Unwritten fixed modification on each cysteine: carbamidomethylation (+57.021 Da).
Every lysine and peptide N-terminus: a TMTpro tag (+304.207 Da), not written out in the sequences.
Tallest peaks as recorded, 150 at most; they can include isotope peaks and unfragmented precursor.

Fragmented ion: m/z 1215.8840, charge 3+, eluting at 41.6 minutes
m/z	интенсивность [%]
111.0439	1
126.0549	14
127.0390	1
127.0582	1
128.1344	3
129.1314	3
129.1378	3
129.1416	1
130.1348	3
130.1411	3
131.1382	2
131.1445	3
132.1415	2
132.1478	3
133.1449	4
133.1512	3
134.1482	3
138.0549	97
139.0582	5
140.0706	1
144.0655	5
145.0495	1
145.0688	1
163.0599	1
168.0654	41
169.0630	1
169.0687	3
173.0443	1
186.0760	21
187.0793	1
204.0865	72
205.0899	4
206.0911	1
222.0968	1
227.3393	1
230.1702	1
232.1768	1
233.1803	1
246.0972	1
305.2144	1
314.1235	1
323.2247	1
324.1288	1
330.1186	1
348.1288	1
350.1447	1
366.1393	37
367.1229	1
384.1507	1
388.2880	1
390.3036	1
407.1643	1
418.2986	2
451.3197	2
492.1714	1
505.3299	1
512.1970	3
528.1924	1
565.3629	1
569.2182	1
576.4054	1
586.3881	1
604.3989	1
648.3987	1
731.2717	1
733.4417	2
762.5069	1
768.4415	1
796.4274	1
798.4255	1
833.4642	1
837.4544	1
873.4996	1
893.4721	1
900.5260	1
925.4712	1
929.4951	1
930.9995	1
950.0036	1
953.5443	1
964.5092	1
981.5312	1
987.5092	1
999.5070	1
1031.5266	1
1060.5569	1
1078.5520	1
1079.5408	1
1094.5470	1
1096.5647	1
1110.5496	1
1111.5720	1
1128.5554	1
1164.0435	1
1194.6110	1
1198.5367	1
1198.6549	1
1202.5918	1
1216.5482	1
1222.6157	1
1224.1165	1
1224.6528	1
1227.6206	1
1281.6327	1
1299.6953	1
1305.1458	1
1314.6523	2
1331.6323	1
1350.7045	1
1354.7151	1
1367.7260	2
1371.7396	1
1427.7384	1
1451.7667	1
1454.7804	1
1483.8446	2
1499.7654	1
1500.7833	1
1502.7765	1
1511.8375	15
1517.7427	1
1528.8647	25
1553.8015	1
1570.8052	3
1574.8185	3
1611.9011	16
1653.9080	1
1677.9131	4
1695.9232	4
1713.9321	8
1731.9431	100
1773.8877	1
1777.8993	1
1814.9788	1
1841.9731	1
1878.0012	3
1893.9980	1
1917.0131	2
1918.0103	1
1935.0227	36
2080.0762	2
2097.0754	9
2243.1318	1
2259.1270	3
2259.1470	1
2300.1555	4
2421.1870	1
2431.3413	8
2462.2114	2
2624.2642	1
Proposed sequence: LSVECANK with an N-glycan of about 2117 Da, composition not settled [90%]
Peak annotations:
tag reporter 128.13
tag reporter 129.13
tag reporter 129.14
tag reporter 129.14
tag reporter 130.13
tag reporter 130.14
tag reporter 131.14
tag reporter 131.14
tag reporter 132.14
tag reporter 132.15
tag reporter 133.14
tag reporter 133.15
tag reporter 134.15
HexNAc fragment oxonium 138.05
HexNAc fragment oxonium M+1 139.06
HexNAc fragment oxonium 144.07
HexNAc fragment oxonium M+1 145.07
HexNAc-2H2O oxonium 168.07
HexNAc-2H2O oxonium M+1 169.07
HexNAc-H2O oxonium 186.08
HexNAc-H2O oxonium M+1 187.08
HexNAc oxonium 204.09
HexNAc oxonium M+1 205.09
HexNAc oxonium M+2 206.09
intact tag 305.21
HexHexNAc oxonium 366.14
b(1) 418.30
y(1) 451.32
Hex2HexNAc oxonium 528.19
b(4) 733.44
b(5) 893.47
b(6) 964.51
Y0 1528.86
Y1 1731.94
Y2 1935.02
Y3 2097.08
Y4 2259.13

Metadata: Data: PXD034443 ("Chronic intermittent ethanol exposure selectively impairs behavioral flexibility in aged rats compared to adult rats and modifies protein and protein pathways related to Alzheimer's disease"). Taxonomy: Rattus norvegicus. Recorded for this sample: material: hippocampus; time: aged (70 weeks old at start); tmt mix: ethanol gavage and water gavage rats; fraction: 3. Protease for the digest: trypsin. Analysis was carried out on Q Exactive HF.